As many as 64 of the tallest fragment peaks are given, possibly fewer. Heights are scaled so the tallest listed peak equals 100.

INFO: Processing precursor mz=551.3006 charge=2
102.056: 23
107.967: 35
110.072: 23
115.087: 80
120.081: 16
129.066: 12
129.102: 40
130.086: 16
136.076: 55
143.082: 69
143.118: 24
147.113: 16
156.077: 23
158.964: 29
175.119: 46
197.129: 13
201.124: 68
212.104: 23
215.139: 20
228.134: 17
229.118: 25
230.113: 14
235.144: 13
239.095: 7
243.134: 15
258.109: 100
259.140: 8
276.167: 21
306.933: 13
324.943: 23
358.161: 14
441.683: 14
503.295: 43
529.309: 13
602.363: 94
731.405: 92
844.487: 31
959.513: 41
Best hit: AADLQ(deam)VQVTR
Confidence: 0.99
Mods: deamidation on Q5
Molecular formula: C46H80N14O17
Monoisotopic mass: 1100.5826 Da
Error: +3.7 ppm
Intensity explained: 65%
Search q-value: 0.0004
Neutral mass: 1100.587 Da
Peaks accounted for: y_1 175.119, y_2 276.167, y_4 503.295, y_5 602.363, y_6 731.405, y_7 844.487, y_8 959.513, b_2 143.082, b_3 258.109, y_2-NH3 259.140, a_2 115.087, a_3 230.113, int VT 201.124, int LQ(deam)-CO 215.139, int VQ 228.134, int DL 229.118, int LQ(deam) 243.134, int DLQ(deam) 358.161

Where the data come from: The sample derives from Rattus norvegicus. The study defines the protein composition of scent marks deposited by female rats and compares it with voided urine and clitoral gland extracts to identify the tissue origin of scent proteins. Samples come from Brown Norway and Wistar Han laboratory females and from wild-caught females, and were analysed by label-free quantitative proteomics. The sample: method: nanoLC-MS/MS, data-dependent acquisition, label-free. The peptides come from proteins digested with trypsin.